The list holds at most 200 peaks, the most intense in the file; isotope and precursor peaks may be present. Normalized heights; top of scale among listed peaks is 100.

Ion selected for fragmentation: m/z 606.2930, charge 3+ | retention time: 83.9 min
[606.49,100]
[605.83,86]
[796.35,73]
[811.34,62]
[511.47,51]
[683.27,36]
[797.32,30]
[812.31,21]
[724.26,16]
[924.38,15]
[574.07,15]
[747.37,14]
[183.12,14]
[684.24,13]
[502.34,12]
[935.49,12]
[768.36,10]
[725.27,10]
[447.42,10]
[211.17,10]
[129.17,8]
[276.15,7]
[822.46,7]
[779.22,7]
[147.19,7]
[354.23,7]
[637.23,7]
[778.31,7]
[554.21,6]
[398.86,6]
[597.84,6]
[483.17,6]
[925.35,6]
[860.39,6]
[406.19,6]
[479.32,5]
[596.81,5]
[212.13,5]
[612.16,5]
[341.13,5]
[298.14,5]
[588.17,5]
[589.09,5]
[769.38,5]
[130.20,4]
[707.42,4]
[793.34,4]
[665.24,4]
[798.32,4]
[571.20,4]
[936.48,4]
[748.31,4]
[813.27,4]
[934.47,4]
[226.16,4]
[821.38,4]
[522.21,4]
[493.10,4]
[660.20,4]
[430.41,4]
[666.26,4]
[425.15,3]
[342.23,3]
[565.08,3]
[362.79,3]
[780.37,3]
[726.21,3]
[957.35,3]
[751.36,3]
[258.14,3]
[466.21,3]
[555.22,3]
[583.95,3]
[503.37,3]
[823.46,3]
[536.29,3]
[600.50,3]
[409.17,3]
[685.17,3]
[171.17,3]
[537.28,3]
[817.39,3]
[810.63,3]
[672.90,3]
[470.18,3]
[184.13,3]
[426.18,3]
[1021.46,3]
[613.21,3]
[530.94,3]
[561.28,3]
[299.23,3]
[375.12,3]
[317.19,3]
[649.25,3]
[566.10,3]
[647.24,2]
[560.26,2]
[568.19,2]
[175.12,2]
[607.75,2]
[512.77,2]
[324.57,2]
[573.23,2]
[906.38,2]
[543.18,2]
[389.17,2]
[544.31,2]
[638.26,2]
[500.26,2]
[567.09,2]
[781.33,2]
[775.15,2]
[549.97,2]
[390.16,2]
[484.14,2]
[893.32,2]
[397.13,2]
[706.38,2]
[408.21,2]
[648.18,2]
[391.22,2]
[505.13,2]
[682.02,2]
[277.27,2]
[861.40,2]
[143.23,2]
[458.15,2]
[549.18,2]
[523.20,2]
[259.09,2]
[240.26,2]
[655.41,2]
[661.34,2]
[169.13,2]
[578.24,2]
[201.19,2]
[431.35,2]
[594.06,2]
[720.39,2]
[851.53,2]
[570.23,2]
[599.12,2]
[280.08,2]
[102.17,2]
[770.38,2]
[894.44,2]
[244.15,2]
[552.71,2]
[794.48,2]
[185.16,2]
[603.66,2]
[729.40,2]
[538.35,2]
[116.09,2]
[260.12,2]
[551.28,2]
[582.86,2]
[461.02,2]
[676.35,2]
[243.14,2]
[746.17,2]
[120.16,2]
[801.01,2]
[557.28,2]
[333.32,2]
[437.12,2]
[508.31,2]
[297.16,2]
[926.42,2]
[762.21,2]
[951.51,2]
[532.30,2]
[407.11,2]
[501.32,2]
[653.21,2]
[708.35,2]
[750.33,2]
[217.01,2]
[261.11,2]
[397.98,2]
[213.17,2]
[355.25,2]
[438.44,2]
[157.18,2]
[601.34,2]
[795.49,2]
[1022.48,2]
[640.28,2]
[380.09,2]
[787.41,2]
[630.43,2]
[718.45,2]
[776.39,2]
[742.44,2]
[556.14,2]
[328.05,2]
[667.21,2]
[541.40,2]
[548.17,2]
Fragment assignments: 147.19 [y1 +K], 276.15 [y2 +E], 522.21 [y4 +M(+15.99)V], 637.23 [y5 +D], 724.26 [y6 +S], 811.34 [y7 +S], 924.38 [y8 +L], 1021.46 [y9 +P], 511.47 [y9^2], 297.16 [b3 +APQ], 425.15 [b4 +Q], 554.21 [b5 +E], 683.27 [b6 +E], 796.35 [b7 +L], 398.86 [b7^2], 447.42 [b8^2 +P], 129.17 [y1-H2O], 502.34 [y9-H2O^2], 778.31 [b7-H2O], 768.36 [a7], 555.22 [b5 13C], 638.26 [y5 13C], 684.24 [b6 13C], 797.32 [b7 13C], 812.31 [y7 13C], 925.35 [y8 13C], 1022.48 [y9 13C]
Best match: APQQEELPLSSDM(+15.99)VEK, 0.99
Modified residues: oxidation on M13
Formula: C76H125N19O30S
Calculated monoisotopic mass: 1815.8560 Da
Share of listed intensity explained: 38%
Cleavages seen: 12 of 15
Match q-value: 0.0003

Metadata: Enzyme used for proteolysis: trypsin. Which fragmentation method? HCD. Fragment masses are of low resolution, good to about 0.5 m/z.